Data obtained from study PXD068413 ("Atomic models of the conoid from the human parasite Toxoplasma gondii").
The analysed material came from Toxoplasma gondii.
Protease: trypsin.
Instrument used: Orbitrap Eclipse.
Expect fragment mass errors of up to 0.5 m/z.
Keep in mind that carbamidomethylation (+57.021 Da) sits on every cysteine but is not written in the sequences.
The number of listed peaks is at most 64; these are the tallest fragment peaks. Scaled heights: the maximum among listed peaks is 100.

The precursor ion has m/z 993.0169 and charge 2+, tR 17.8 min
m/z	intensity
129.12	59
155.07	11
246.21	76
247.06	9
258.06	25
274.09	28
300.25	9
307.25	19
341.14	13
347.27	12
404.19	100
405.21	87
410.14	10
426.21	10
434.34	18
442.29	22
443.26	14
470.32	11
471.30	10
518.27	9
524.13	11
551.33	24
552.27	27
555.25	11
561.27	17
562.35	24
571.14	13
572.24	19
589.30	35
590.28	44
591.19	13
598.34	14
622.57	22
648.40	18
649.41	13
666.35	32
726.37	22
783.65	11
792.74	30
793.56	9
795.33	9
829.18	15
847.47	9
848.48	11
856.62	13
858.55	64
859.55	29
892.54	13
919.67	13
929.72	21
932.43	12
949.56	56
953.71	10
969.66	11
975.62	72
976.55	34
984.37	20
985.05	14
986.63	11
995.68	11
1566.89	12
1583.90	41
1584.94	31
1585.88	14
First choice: CLKPNEEKKPLGWNGSK
Match confidence: 0.99
Modifications: only the fixed ones
Formula: C87H141N25O26S
Precursor error: -0.4 ppm
Source protein: Myosin-B/C (O00936)
Order not fixed by the main ion series: C1-L2, P4-E6, E7-K8, P10-L11, G12-K17
Assigned peaks: 129.12 is y1-18; 246.21 is a2; 274.09 is b2; 622.57 is y11^2+; 648.40 is y6; 792.74 is y14^2+; 856.62 is y15^2+; 858.55 is y8; 859.55 is y8 isotope; 984.37 is prec-18^2+; 986.63 is y9; 1566.89 is y14-17; 1583.90 is y14; 1584.94 is y14 isotope